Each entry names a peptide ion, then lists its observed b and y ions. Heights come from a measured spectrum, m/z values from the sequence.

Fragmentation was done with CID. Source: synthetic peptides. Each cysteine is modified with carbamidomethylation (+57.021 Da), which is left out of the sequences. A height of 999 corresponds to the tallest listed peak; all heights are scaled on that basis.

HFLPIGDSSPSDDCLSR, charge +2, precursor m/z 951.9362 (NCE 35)
mass=285.135, height=90 (b2)
mass=398.219, height=170 (b3)
mass=475.206, height=20 (y8++)
mass=495.271, height=20 (b4)
mass=518.722, height=20 (y9++)
mass=535.266, height=170 (y4)
mass=608.355, height=50 (b5)
mass=619.751, height=10 (y11++)
mass=648.262, height=10 (y12++)
mass=650.293, height=220 (y5)
mass=665.377, height=20 (b6)
mass=684.807, height=20 (b13++)
mass=704.804, height=10 (y13++)
mass=753.330, height=170 (y14++)
mass=764.822, height=10 (b14++)
mass=765.320, height=20 (y6)
mass=780.404, height=180 (b7)
mass=809.872, height=200 (y15++)
mass=821.364, height=20 (b15++)
mass=852.352, height=20 (y7)
mass=864.880, height=10 (b16++)
mass=867.436, height=50 (b8)
mass=883.407, height=40 (y16++)
mass=1036.436, height=60 (y9)
mass=1051.521, height=10 (b10)
mass=1123.468, height=300 (y10)
mass=1238.495, height=40 (y11)
mass=1253.580, height=130 (b12)
mass=1295.517, height=150 (y12)
mass=1368.607, height=110 (b13)
mass=1408.601, height=30 (y13)
mass=1505.654, height=999 (y14)
mass=1618.738, height=250 (y15)
mass=1728.753, height=10 (b16)
mass=1765.806, height=10 (y16)

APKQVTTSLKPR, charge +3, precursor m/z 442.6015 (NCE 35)
mass=169.097, height=82 (b2)
mass=175.119, height=41 (y1)
mass=200.637, height=41 (y3++)
mass=257.179, height=41 (y4++)
mass=272.172, height=204 (y2)
mass=297.192, height=61 (b3)
mass=300.695, height=163 (y5++)
mass=313.187, height=61 (b6++)
mass=351.219, height=163 (y6++)
mass=363.711, height=41 (b7++)
mass=400.267, height=326 (y3)
mass=401.743, height=184 (y7++)
mass=407.227, height=163 (b8++)
mass=425.251, height=285 (b4)
mass=451.277, height=163 (y8++)
mass=463.769, height=41 (b9++)
mass=513.351, height=184 (y4)
mass=515.306, height=612 (y9++)
mass=524.319, height=82 (b5)
mass=527.816, height=61 (b10++)
mass=576.343, height=41 (b11++)
mass=579.354, height=999 (y10++)
mass=600.383, height=163 (y5)
mass=625.367, height=61 (b6)
mass=627.880, height=265 (y11++)
mass=701.430, height=143 (y6)
mass=726.414, height=20 (b7)
mass=802.478, height=61 (y7)
mass=813.446, height=20 (b8)
mass=926.531, height=41 (b9)

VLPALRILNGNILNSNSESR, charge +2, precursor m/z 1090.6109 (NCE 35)
mass=381.250, height=67 (b4)
mass=391.194, height=40 (y3)
mass=478.226, height=135 (y4)
mass=494.334, height=40 (b5)
mass=524.337, height=27 (b10++)
mass=567.281, height=54 (y10++)
mass=581.359, height=27 (b11++)
mass=592.269, height=122 (y5)
mass=595.792, height=54 (y11++)
mass=637.901, height=27 (b12++)
mass=650.435, height=364 (b6)
mass=652.813, height=40 (y12++)
mass=679.301, height=310 (y6)
mass=751.464, height=40 (b14++)
mass=763.519, height=162 (b7)
mass=793.344, height=364 (y7)
mass=843.948, height=135 (y15++)
mass=876.603, height=338 (b8)
mass=895.518, height=81 (b17++)
mass=900.490, height=189 (y16++)
mass=906.428, height=607 (y8)
mass=936.008, height=135 (y17++)
mass=960.039, height=203 (b18++)
mass=984.535, height=716 (y18++)
mass=990.646, height=500 (b9)
mass=1003.555, height=67 (b19++)
mass=1019.512, height=351 (y9)
mass=1041.077, height=149 (y19++)
mass=1047.667, height=391 (b10)
mass=1133.555, height=203 (y10)
mass=1161.710, height=297 (b11)
mass=1190.576, height=999 (y11)
mass=1274.794, height=297 (b12)
mass=1304.619, height=729 (y12)
mass=1387.878, height=513 (b13)
mass=1417.703, height=635 (y13)
mass=1501.921, height=257 (b14)
mass=1530.787, height=580 (y14)
mass=1588.953, height=40 (b15)
mass=1686.888, height=27 (y15)
mass=1702.996, height=95 (b16)
mass=1790.028, height=67 (b17)
mass=1919.071, height=526 (b18)

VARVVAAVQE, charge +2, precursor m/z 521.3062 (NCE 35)
mass=276.119, height=360 (y2)
mass=298.698, height=10 (b6++)
mass=327.214, height=40 (b3)
mass=334.216, height=60 (b7++)
mass=375.187, height=250 (y3)
mass=383.750, height=310 (b8++)
mass=426.282, height=90 (b4)
mass=446.225, height=100 (y4)
mass=447.780, height=799 (b9++)
mass=471.772, height=60 (y9++)
mass=525.351, height=20 (b5)
mass=596.388, height=160 (b6)
mass=616.330, height=20 (y6)
mass=667.425, height=490 (b7)
mass=715.398, height=20 (y7)
mass=766.493, height=999 (b8)
mass=894.552, height=230 (b9)

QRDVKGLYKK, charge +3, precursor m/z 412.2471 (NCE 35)
mass=143.087, height=20 (b2++)
mass=147.113, height=50 (y1)
mass=200.601, height=20 (b3++)
mass=275.208, height=10 (y2)
mass=285.167, height=10 (b2)
mass=304.692, height=100 (y5++)
mass=314.182, height=30 (b5++)
mass=342.693, height=10 (b6++)
mass=368.739, height=50 (y6++)
mass=399.235, height=40 (b7++)
mass=400.194, height=999 (b3)
mass=418.274, height=210 (y7++)
mass=438.271, height=40 (y3)
mass=475.787, height=20 (y8++)
mass=480.767, height=30 (b8++)
mass=499.262, height=60 (b4)
mass=544.814, height=410 (b9++)
mass=551.355, height=20 (y4)
mass=553.838, height=130 (y9++)
mass=608.377, height=210 (y5)
mass=627.357, height=40 (b5)

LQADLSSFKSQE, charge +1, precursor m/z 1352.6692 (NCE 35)
mass=428.214, height=40 (b4)
mass=491.246, height=200 (y4)
mass=541.298, height=50 (b5)
mass=628.330, height=40 (b6)
mass=638.314, height=210 (y5)
mass=715.362, height=60 (b7)
mass=725.346, height=270 (y6)
mass=812.378, height=310 (y7)
mass=862.430, height=350 (b8)
mass=925.463, height=549 (y8)
mass=990.525, height=260 (b9)
mass=1040.490, height=190 (y9)
mass=1077.557, height=629 (b10)
mass=1111.527, height=360 (y10)
mass=1205.616, height=999 (b11)
mass=1239.585, height=20 (y11)

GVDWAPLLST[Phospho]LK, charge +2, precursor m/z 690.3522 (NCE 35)
mass=260.197, height=20 (y2)
mass=272.124, height=70 (b3)
mass=377.709, height=20 (y6++)
mass=441.211, height=80 (y3)
mass=458.203, height=100 (b4)
mass=461.754, height=20 (y8++)
mass=528.243, height=80 (y4)
mass=529.241, height=519 (b5)
mass=554.794, height=390 (y9++)
mass=612.307, height=300 (y10++)
mass=626.293, height=90 (b6)
mass=641.327, height=440 (y5)
mass=661.841, height=370 (y11++)
mass=739.377, height=40 (b7)
mass=754.411, height=30 (y6)
mass=851.464, height=999 (y7)
mass=852.461, height=350 (b8)
mass=922.501, height=380 (y8)
mass=939.493, height=70 (b9)
mass=1108.580, height=90 (y9)
mass=1120.507, height=20 (b10)
mass=1223.607, height=70 (y10)
mass=1233.592, height=40 (b11)

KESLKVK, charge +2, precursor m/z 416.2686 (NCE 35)
mass=147.113, height=90 (y1)
mass=229.634, height=10 (b4++)
mass=244.184, height=20 (y4++)
mass=246.181, height=20 (y2)
mass=258.145, height=380 (b2)
mass=287.700, height=40 (y5++)
mass=293.682, height=20 (b5++)
mass=343.216, height=60 (b6++)
mass=345.177, height=110 (b3)
mass=352.221, height=10 (y6++)
mass=374.276, height=20 (y3)
mass=487.360, height=120 (y4)
mass=574.392, height=999 (y5)
mass=586.356, height=20 (b5)
mass=685.424, height=240 (b6)
mass=703.435, height=90 (y6)

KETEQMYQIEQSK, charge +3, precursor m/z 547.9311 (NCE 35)
mass=234.145, height=80 (y2)
mass=244.621, height=50 (b4++)
mass=258.145, height=20 (b2)
mass=302.669, height=170 (y5++)
mass=308.650, height=40 (b5++)
mass=359.193, height=50 (b3)
mass=362.203, height=130 (y3)
mass=366.698, height=190 (y6++)
mass=374.171, height=100 (b6++)
mass=448.230, height=290 (y7++)
mass=455.702, height=779 (b7++)
mass=488.235, height=90 (b4)
mass=491.246, height=829 (y4)
mass=513.750, height=60 (y8++)
mass=519.732, height=649 (b8++)
mass=576.274, height=400 (b9++)
mass=577.779, height=30 (y9++)
mass=604.330, height=999 (y5)
mass=616.294, height=270 (b5)
mass=640.795, height=260 (b10++)
mass=642.300, height=20 (y10++)
mass=692.824, height=30 (y11++)
mass=704.824, height=110 (b11++)
mass=732.389, height=769 (y6)
mass=747.334, height=689 (b6)
mass=748.340, height=470 (b12++)
mass=757.346, height=20 (y12++)
mass=895.452, height=180 (y7)
mass=910.398, height=190 (b7)
mass=1026.492, height=30 (y8)
mass=1038.456, height=140 (b8)